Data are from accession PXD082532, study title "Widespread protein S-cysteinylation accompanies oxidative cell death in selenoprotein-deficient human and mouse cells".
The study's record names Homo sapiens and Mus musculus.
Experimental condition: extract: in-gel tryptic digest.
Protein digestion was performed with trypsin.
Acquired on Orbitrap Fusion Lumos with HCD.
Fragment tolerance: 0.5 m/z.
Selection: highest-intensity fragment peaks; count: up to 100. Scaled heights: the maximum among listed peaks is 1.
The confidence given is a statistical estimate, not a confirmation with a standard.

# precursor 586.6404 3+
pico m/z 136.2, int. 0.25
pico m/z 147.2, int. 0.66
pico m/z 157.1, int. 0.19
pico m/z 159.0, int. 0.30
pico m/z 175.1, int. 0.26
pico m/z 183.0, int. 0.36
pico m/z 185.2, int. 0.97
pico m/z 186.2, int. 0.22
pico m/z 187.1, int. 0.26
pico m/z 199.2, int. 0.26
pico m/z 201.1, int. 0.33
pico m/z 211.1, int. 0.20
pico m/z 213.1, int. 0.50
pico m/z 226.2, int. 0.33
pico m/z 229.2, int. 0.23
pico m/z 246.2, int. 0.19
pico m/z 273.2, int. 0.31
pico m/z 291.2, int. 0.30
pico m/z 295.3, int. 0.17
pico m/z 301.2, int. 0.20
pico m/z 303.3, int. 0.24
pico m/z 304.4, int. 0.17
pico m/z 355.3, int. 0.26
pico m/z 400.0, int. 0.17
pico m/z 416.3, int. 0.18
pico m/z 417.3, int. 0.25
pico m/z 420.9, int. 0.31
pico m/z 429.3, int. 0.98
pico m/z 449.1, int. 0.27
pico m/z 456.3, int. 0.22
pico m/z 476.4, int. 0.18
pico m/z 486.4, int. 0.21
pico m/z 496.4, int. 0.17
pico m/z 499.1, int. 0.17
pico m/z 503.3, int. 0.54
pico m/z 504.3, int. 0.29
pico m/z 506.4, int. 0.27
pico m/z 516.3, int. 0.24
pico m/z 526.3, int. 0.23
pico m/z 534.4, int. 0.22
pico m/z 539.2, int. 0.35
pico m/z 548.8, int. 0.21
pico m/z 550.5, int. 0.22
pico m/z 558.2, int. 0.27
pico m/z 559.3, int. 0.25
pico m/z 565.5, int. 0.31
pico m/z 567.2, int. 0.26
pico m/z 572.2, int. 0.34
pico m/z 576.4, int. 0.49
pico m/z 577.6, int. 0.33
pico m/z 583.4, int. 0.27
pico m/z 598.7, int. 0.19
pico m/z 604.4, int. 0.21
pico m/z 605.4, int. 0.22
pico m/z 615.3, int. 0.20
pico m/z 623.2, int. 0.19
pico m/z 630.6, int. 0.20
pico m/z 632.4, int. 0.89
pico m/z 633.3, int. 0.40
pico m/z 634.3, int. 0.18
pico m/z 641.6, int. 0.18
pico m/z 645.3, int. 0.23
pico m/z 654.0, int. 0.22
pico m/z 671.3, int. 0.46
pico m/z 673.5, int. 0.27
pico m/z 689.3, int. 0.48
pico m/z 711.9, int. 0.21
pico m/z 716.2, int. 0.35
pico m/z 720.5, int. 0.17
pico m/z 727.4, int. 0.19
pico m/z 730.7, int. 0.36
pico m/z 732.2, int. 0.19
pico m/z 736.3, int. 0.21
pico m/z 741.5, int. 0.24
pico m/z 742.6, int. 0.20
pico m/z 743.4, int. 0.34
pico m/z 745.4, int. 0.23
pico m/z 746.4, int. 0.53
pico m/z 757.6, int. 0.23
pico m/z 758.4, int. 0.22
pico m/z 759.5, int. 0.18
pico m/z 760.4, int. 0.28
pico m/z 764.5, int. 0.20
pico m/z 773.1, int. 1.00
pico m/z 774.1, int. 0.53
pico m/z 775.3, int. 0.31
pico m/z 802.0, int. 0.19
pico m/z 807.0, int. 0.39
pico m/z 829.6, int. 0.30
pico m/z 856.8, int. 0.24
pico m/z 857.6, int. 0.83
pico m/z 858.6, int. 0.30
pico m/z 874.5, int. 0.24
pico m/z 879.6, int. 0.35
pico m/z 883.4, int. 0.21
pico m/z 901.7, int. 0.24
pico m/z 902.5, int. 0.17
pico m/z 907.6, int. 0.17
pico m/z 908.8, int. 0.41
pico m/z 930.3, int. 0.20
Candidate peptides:
1. [Acetyl]-LYKELPDPQESIQR | 80%
Observed mass: 1756.899 Da
Annotation: 136.2 = immonium Y, 157.1 = y1-H2O+, 175.1 = y1+, 291.2 = a2+, 301.2 = b2-H2O+, 303.3 = y2+, 416.3 = y3+, 429.3 = y7++, 503.3 = y4+, 576.4 = b4+, 632.4 = y5+, 633.3 = y5+ iso1, 689.3 = b5+, 720.5 = y12++, 760.4 = y6+, 802.0 = y13++, 857.6 = y7+, 858.6 = y7+ iso1